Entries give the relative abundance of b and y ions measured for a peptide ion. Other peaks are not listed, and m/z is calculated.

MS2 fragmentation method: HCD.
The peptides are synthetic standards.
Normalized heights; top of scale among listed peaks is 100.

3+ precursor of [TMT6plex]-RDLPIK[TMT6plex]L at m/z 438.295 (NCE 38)
peak 132.102 I=10 (y1)
peak 193.639 I=6 (b1 2+)
peak 251.153 I=100 (b2 2+)
peak 307.695 I=15 (b3 2+)
peak 350.252 I=4 (y4 2+)
peak 356.221 I=25 (b4 2+)
peak 412.763 I=7 (b5 2+)
peak 489.360 I=61 (y2)
peak 501.298 I=13 (b2)
peak 602.444 I=16 (y3)
peak 614.382 I=5 (b3)
peak 699.497 I=24 (y4)
peak 711.435 I=3 (b4)
peak 812.581 I=7 (y5)
peak 824.519 I=6 (b5)

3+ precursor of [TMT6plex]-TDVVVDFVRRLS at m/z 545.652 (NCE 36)
peak 315.706 I=2 (y5 2+)
peak 331.218 I=2 (b1)
peak 375.235 I=5 (y3)
peak 389.240 I=100 (y6 2+)
peak 446.245 I=28 (b2)
peak 446.754 I=3 (y7 2+)
peak 496.288 I=2 (y8 2+)
peak 545.313 I=69 (b3)
peak 595.356 I=20 (y10 2+)
peak 630.861 I=2 (b9 2+)
peak 644.382 I=39 (b4)
peak 652.870 I=5 (y11 2+)
peak 743.450 I=6 (b5)
peak 777.473 I=3 (y6)
peak 858.477 I=36 (b6)
peak 892.500 I=3 (y7)

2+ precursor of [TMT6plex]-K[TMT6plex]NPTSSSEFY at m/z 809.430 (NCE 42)
peak 182.081 I=41 (y1)
peak 329.150 I=30 (y2)
peak 493.805 I=100 (b5 2+)
peak 537.321 I=91 (b6 2+)
peak 580.837 I=57 (b7 2+)
peak 587.428 I=59 (b1)
peak 645.359 I=32 (b8 2+)
peak 701.471 I=66 (b2)
peak 718.893 I=3 (b9 2+)
peak 798.524 I=3 (b3)
peak 899.571 I=8 (b4)
peak 986.604 I=7 (b5)
peak 1073.635 I=5 (b6)
peak 1160.668 I=5 (b7)
peak 1289.710 I=5 (b8)

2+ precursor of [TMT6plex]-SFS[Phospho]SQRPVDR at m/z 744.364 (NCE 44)
peak 175.119 I=100 (y1)
peak 290.146 I=4 (y2)
peak 317.202 I=47 (b1)
peak 464.271 I=21 (b2)
peak 486.267 I=27 (y4)
peak 1198.582 I=11 (b8)

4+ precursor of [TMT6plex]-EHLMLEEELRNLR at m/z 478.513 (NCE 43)
peak 175.119 I=33 (y1)
peak 248.639 I=28 (b2 2+)
peak 279.677 I=2 (y4 2+)
peak 288.203 I=6 (y2)
peak 305.182 I=13 (b3 2+)
peak 336.219 I=31 (y5 2+)
peak 359.213 I=93 (b1)
peak 370.702 I=5 (b4 2+)
peak 400.741 I=9 (y6 2+)
peak 402.246 I=13 (y3)
peak 427.244 I=2 (b5 2+)
peak 465.262 I=14 (y7 2+)
peak 496.272 I=100 (b2)
peak 529.783 I=11 (y8 2+)
peak 586.325 I=23 (y9 2+)
peak 609.356 I=12 (b3)
peak 651.845 I=16 (y10 2+)
peak 708.387 I=2 (y11 2+)
peak 740.396 I=3 (b4)

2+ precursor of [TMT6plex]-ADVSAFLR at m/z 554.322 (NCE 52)
peak 175.119 I=100 (y1)
peak 288.203 I=9 (y2)
peak 301.207 I=19 (b1)
peak 416.234 I=88 (b2)
peak 435.271 I=3 (y3)
peak 506.309 I=3 (y4)
peak 515.303 I=27 (b3)
peak 593.341 I=3 (y5)
peak 602.335 I=45 (b4)
peak 673.372 I=13 (b5)
peak 692.409 I=10 (y6)
peak 807.436 I=1 (y7)

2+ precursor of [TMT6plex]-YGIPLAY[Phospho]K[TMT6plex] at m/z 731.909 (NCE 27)
peak 376.276 I=7 (y1)
peak 393.234 I=20 (b1)
peak 450.255 I=20 (b2)
peak 450.743 I=5 (y5 2+)
peak 563.339 I=100 (b3)
peak 619.305 I=5 (y2)
peak 660.392 I=1 (b4)
peak 690.343 I=7 (y3)
peak 773.476 I=4 (b5)
peak 844.513 I=2 (b6)
peak 900.479 I=36 (y5)
peak 1013.563 I=2 (y6)
peak 1070.585 I=4 (y7)

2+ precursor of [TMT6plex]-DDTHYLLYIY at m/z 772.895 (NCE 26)
peak 295.165 I=3 (y2)
peak 431.201 I=24 (b5 2+)
peak 458.229 I=2 (y3)
peak 460.224 I=3 (b2)
peak 487.743 I=57 (b6 2+)
peak 544.285 I=100 (b7 2+)
peak 625.816 I=69 (b8 2+)
peak 682.358 I=12 (b9 2+)
peak 698.331 I=6 (b4)
peak 861.394 I=6 (b5)
peak 974.478 I=10 (b6)
peak 1087.562 I=11 (b7)
peak 1250.625 I=3 (b8)

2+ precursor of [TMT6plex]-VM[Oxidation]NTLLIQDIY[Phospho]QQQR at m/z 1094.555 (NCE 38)
peak 175.119 I=57 (y1)
peak 303.178 I=26 (y2)
peak 329.239 I=100 (b1)
peak 431.236 I=18 (y3)
peak 476.274 I=14 (b2)
peak 559.295 I=12 (y4)
peak 590.317 I=9 (b3)
peak 691.365 I=18 (b4)
peak 802.324 I=14 (y5)
peak 804.449 I=24 (b5)
peak 915.408 I=78 (y6)
peak 917.533 I=30 (b6)
peak 1030.617 I=11 (b7)
peak 1158.494 I=5 (y8)
peak 1271.578 I=27 (y9)
peak 1273.702 I=12 (b9)
peak 1384.662 I=23 (y10)
peak 1497.746 I=14 (y11)
peak 1598.794 I=7 (y12)
peak 1712.837 I=6 (y13)

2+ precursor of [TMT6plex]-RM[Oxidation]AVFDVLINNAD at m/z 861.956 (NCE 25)
peak 319.125 I=9 (y3)
peak 386.271 I=5 (b1)
peak 433.168 I=27 (y4)
peak 483.257 I=45 (b6 2+)
peak 532.792 I=24 (b7 2+)
peak 533.307 I=10 (b2)
peak 546.252 I=15 (y5)
peak 589.334 I=58 (b8 2+)
peak 645.876 I=58 (b9 2+)
peak 659.336 I=10 (y6)
peak 702.897 I=51 (b10 2+)
peak 703.412 I=59 (b4)
peak 758.404 I=26 (y7)
peak 759.919 I=87 (b11 2+)
peak 795.437 I=100 (b12 2+)
peak 850.481 I=7 (b5)
peak 965.508 I=36 (b6)
peak 1064.576 I=15 (b7)
peak 1177.660 I=15 (b8)
peak 1290.744 I=21 (b9)
peak 1404.787 I=3 (b10)

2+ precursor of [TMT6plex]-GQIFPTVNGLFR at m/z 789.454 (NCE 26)
peak 175.119 I=33 (y1)
peak 415.250 I=67 (b2)
peak 528.334 I=100 (b3)
peak 675.403 I=100 (b4)
peak 903.505 I=100 (y8)
peak 1050.573 I=67 (y9)